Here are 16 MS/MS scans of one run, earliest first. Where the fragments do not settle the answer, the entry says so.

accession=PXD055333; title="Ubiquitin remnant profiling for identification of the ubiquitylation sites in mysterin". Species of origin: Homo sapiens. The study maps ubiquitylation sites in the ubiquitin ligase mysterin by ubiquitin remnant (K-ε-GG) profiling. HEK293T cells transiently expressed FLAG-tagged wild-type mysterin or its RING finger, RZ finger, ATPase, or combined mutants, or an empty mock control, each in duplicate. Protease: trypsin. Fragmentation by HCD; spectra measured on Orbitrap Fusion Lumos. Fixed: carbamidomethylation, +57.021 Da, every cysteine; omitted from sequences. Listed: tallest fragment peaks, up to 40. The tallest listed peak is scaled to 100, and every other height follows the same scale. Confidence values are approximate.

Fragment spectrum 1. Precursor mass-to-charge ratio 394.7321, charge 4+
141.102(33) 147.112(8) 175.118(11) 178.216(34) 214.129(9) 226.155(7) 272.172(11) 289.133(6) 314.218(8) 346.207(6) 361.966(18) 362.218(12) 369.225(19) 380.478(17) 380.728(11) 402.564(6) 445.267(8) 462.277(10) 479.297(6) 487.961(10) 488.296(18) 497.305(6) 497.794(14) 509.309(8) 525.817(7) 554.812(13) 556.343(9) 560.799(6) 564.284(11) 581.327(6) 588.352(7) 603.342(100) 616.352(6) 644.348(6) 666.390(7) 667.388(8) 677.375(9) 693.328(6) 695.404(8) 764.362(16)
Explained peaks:
- 175.118: y1 +R
- 272.172: y2 +P
- 369.225: y3 +P
- 666.390: y6 +PVT
- 462.277: y8(2+) +TR
- 497.794: y9(2+) +A
- 554.812: y10(2+) +N
- 603.342: y11(2+) +P
- 402.564: y11(3+)
- 667.388: y12(2+) +K
- 445.267: y12(3+)
Likeliest peptide: K(+114.04)KPNATRPVTPPR (highly likely, 90%); alternatively KK(+114.04)PNATRPVTPPR (less likely, 5%)
The site of the modification is ambiguous.
Modified residues: a diglycine remnant of ubiquitin on K1
Backbone bonds with an ion: 9 of 12
Species: Homo sapiens
Neutral mass: 1574.899 Da

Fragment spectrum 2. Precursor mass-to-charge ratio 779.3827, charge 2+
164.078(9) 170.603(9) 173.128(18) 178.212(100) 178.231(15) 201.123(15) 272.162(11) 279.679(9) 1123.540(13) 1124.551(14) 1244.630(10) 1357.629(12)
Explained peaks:
- 1123.540: y9
- 1357.629: y11 +AY
- 201.123: b2 +TV
- 272.162: b3 +A
- 173.128: a2
- 1124.551: y9+i
Likeliest peptide: TVAYTEQK(+114.04)MTSGK (highly likely, 85%); alternatively TVAYTEQKMTSGK(+114.04) (less likely, 5%)
The site of the modification is ambiguous.
Modified residues: a diglycine remnant of ubiquitin on K8
Backbone bonds with an ion: 3 of 12
Species: Homo sapiens
Neutral mass: 1556.751 Da

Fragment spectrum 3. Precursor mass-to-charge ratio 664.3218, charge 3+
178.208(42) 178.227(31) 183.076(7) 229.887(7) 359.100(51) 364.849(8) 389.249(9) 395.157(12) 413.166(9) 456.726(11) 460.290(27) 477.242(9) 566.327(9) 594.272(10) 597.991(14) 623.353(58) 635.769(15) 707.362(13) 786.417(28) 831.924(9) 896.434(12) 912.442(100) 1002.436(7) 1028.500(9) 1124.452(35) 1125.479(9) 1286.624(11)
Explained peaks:
- 389.249: y2 +K(+114.04)K
- 460.290: y3 +A
- 623.353: y4 +Y
- 786.417: y5 +Y
- 707.362: y11(2+)
- 183.076: b2-H2O
- 413.166: b4-H2O
- 594.272: b11-H2O(2+)
Likeliest peptide: EAETFKEQGNAYYAK(+114.04)K (highly likely, 85%); alternatively anything else (less likely, 15%)
Modified residues: a diglycine remnant of ubiquitin on K15
Backbone bonds with an ion: 5 of 15
Species: Homo sapiens
Neutral mass: 1989.944 Da

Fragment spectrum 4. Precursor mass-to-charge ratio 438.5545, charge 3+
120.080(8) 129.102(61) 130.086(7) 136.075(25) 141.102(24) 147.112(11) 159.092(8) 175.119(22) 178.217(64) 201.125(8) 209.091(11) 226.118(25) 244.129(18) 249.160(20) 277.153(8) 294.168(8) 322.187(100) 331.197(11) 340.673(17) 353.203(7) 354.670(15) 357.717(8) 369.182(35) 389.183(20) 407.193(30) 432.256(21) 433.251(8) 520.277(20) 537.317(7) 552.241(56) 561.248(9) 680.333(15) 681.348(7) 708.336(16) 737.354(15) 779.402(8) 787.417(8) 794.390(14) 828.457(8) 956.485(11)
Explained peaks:
- 175.119: y1 +R
- 322.187: y2 +F
- 552.241: y4 +DD
- 244.129: b2 +DK
- 407.193: b3 +Y
- 520.277: b4 +I
- 226.118: b2-H2O
- 389.183: b3-H2O
- 249.160: int. YI-CO
- 277.153: int. YI
- 120.080: imm. F
- 136.075: imm. Y
Likeliest peptide: DKYIK(+114.04)DDFR (almost certain, 99%)
Modified residues: a diglycine remnant of ubiquitin on K5
Backbone bonds with an ion: 6 of 8
Species: Homo sapiens
Neutral mass: 1312.642 Da

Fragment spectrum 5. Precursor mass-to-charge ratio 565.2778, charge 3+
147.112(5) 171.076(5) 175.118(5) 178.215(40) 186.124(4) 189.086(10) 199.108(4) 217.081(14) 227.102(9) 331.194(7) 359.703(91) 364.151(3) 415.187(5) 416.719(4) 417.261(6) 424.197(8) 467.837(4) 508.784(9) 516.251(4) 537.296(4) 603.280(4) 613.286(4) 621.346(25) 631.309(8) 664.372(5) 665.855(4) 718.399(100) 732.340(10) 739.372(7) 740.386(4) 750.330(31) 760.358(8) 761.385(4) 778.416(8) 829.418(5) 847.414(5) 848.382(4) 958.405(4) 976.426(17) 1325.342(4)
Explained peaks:
- 175.118: y1 +R
- 417.261: y2 +K(+114.04)
- 621.346: y4 +GF
- 718.399: y5 +P
- 359.703: y5(2+)
- 739.372: y11(2+)
- 217.081: b2 +TD
- 364.151: b3 +F
- 750.330: b6 +KEE
- 424.197: b7(2+) +P
- 976.426: b8 +E
- 760.358: b12(2+)
- 603.280: b5-H2O
- 415.187: b7-H2O(2+)
- 958.405: b8-H2O
- 189.086: a2
- 847.414: parent(2+)
- 199.108: int. EP-CO
- 227.102: int. EP
Likeliest peptide: TDFKEEPEPGFK(+114.04)R (almost certain, 99%)
Modified residues: a diglycine remnant of ubiquitin on K12
Backbone bonds with an ion: 8 of 12
Species: Homo sapiens
Neutral mass: 1692.812 Da

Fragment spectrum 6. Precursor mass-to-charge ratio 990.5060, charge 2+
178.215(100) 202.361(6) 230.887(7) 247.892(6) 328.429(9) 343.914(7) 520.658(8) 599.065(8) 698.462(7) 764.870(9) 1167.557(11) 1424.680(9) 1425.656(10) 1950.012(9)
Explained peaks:
- 1167.557: y10
- 1424.680: y12 +QE
Likeliest peptide: LLSK(+114.04)QETGTEFSQELR (about even, 60%); alternatively anything else (about even, 40%)
Neutral mass: 1978.997 Da

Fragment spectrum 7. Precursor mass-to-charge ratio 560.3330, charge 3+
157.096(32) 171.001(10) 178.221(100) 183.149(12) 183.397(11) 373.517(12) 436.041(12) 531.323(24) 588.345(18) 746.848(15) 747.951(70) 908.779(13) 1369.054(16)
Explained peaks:
- 531.323: y4
- 588.345: y5 +G
- 747.951: y12(2+)
- 157.096: a2
Likeliest peptide: SPPLEIK(+114.04)VLGDIKR (about even, 60%); alternatively anything else (about even, 40%)
Neutral mass: 1677.977 Da

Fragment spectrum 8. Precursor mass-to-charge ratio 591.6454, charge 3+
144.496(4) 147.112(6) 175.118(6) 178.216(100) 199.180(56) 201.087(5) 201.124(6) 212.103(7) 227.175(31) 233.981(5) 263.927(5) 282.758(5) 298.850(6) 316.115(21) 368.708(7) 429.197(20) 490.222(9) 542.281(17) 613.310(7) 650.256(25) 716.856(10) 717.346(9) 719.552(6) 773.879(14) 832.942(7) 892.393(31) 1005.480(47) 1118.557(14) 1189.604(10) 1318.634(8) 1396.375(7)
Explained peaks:
- 175.118: y1 +R
- 490.222: y4 +DAE
- 650.256: y5 +C
- 892.393: y6 +K(+114.04)
- 1005.480: y7 +L
- 1118.557: y8 +I
- 1189.604: y9 +A
- 1318.634: y10 +E
- 717.346: y11(2+) +D
- 773.879: y12(2+) +I
- 227.175: b2 +LL
- 199.180: a2
- 201.087: int. EA
- 316.115: int. DEA
- 429.197: int. IDEA
Likeliest peptide: LLIDEAILK(+114.04)CDAER (almost certain, 99%)
Modified residues: a diglycine remnant of ubiquitin on K9
Backbone bonds with an ion: 10 of 13
Species: Homo sapiens
Neutral mass: 1771.914 Da

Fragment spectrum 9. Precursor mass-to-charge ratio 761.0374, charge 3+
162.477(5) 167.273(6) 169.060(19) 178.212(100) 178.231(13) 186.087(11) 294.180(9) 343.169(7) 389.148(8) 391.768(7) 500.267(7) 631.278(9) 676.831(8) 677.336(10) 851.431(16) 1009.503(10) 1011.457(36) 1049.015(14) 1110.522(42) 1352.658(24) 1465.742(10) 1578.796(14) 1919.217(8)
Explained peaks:
- 294.180: y2 +FK
- 851.431: y7
- 1011.457: y8 +C
- 1110.522: y9 +V
- 1352.658: y10 +K(+114.04)
- 676.831: y10(2+)
- 1465.742: y11 +I
- 186.087: b2 +GQ
- 169.060: b2-NH3
- 389.148: int. CDL
- 677.336: y10(2+)+i
Likeliest peptide: GQCDLELIK(+114.04)VCNENSLFK (highly likely, 90%)
Modified residues: a diglycine remnant of ubiquitin on K9
Backbone bonds with an ion: 7 of 17
Species: Homo sapiens
Neutral mass: 2280.090 Da

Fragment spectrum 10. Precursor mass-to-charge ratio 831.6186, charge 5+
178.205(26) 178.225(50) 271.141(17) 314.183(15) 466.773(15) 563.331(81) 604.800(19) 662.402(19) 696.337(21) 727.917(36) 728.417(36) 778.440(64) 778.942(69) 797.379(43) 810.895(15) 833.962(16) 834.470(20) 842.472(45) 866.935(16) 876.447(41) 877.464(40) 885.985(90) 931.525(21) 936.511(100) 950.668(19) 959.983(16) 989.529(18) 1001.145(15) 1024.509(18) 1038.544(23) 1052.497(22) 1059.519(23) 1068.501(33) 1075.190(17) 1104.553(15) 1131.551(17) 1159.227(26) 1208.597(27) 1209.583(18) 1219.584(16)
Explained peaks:
- 563.331: y5
- 662.402: y6 +V
- 834.470: y8 +AT
- 931.525: y9 +P
- 727.917: y14(2+)
- 778.440: y15(2+) +T
- 842.472: y16(2+) +Q
- 885.985: y17(2+) +S
- 936.511: y18(2+) +T
- 1038.544: y20(2+) +GF
- 876.447: b7
- 989.529: b8 +L
- 1104.553: b9 +D
- 1219.584: b10 +D
- 866.935: b14(2+)
- 959.983: b16(2+) +GE
- 1068.501: b18(2+) +CG
- 1075.190: b28(3+)
- 833.962: y16-NH3(2+)
- 877.464: y17-NH3(2+)
- 728.417: y14(2+)+i
- 778.942: y15(2+)+i
Likeliest peptide: LYKDDQLLDDGK(+114.04)TLGECGFTSQTARPQAPATVGLAFR (highly likely, 90%)
Modified residues: a diglycine remnant of ubiquitin on K12
Backbone bonds with an ion: 17 of 36
Species: Homo sapiens
Neutral mass: 4153.057 Da

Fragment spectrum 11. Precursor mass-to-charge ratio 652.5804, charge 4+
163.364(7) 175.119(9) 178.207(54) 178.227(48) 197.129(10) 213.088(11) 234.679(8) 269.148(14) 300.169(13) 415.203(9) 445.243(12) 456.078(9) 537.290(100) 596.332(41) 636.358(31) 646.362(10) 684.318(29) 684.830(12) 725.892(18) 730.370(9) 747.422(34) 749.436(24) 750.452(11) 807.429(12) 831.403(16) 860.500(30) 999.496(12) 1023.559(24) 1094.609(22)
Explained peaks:
- 175.119: y1 +R
- 537.290: y5
- 269.148: y5(2+)
- 636.358: y6 +V
- 749.436: y7 +I
- 725.892: y13(2+)
- 807.429: y14(2+) +Y
- 300.169: b2 +LW
- 831.403: b7
Likeliest peptide: LWDPVGYYYSDGSLK(+114.04)IVPGHAR (highly likely, 90%)
Modified residues: a diglycine remnant of ubiquitin on K15
Backbone bonds with an ion: 8 of 21
Species: Homo sapiens
Neutral mass: 2606.292 Da

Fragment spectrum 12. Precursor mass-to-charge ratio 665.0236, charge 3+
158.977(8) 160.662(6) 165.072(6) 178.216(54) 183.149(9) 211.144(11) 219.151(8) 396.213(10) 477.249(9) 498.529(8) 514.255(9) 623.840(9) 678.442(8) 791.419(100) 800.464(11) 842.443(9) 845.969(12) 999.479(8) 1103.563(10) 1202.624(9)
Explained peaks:
- 791.419: y6
- 396.213: y6(2+)
- 514.255: b5
- 1103.563: b9
- 1202.624: b10 +V
- 183.149: int. PL-CO
- 211.144: int. PL
- 477.249: int. YK(+114.04)A
- 800.464: int. PLIYK(+114.04)A
Likeliest peptide: SDTPLIYK(+114.04)AVPSWFVR (about even, 60%); alternatively anything else (about even, 40%)
Neutral mass: 1992.049 Da

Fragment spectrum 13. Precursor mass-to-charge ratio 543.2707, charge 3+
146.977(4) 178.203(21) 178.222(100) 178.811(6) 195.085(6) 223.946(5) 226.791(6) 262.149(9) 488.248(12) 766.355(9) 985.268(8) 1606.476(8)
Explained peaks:
- 262.149: y2 +SR
- 488.248: y4 +PE
- 766.355: y6 +MF
Likeliest peptide: DMFK(+114.04)LLMFPESR (highly likely, 90%)
Modified residues: a diglycine remnant of ubiquitin on K4
Backbone bonds with an ion: 3 of 11
Species: Homo sapiens
Neutral mass: 1626.790 Da

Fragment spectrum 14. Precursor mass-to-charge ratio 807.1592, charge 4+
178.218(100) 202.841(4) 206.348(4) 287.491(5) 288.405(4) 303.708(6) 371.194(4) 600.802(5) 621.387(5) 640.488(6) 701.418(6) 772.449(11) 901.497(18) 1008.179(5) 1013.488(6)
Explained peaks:
- 701.418: y6
- 772.449: y7 +A
- 901.497: y8 +E
Likeliest peptide: VALEQQLAEEK(+114.04)HTPESCFIEAAIQELK (about even, 60%); alternatively anything else (about even, 40%)
Neutral mass: 3224.608 Da

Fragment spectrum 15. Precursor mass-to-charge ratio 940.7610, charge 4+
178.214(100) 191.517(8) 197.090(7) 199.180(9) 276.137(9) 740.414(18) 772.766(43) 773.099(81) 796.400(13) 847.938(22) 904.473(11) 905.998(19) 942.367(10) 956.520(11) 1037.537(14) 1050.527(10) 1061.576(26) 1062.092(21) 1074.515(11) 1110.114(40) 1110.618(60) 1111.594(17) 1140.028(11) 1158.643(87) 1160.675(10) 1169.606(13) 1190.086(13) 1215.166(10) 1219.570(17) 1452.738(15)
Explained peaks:
- 905.998: y14(2+)
- 956.520: y15(2+) +T
- 1061.576: y17(2+) +PL
- 1110.114: y18(2+) +P
- 740.414: y18(3+)
- 1158.643: y19(2+) +P
- 772.766: y19(3+)
- 1169.606: b11
- 199.180: a2
- 773.099: y19(3+)+i
- 1110.618: y18(2+)+i
Likeliest peptide: LLPIDGANDLFFQPPPLTPTSK(+114.04)VYTIRPYFPK (less likely, 35%); alternatively LLPIDGANDLFFQPPPLTPTSKVYTIRPYFPK(+114.04) (less likely, 25%); alternatively anything else (about even, 40%)
The site of the modification is ambiguous.
Neutral mass: 3759.015 Da

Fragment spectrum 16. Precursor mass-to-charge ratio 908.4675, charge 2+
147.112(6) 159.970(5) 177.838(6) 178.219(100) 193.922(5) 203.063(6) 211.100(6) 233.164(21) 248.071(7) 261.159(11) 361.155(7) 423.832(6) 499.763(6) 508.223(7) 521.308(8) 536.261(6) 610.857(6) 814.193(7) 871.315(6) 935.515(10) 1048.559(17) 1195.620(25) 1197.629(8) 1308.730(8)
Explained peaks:
- 147.112: y1 +K
- 521.308: y4 +NFI
- 1048.559: y8
- 1195.620: y9 +F
- 1308.730: y10 +L
- 261.159: b2 +FL
- 508.223: b4 +SC
- 233.164: a2
- 361.155: int. LSC
Likeliest peptide: FLSCLFNWNINFIK (highly likely, 90%)
Modified residues: only the fixed ones
Backbone bonds with an ion: 6 of 13
Species: Homo sapiens
Neutral mass: 1814.920 Da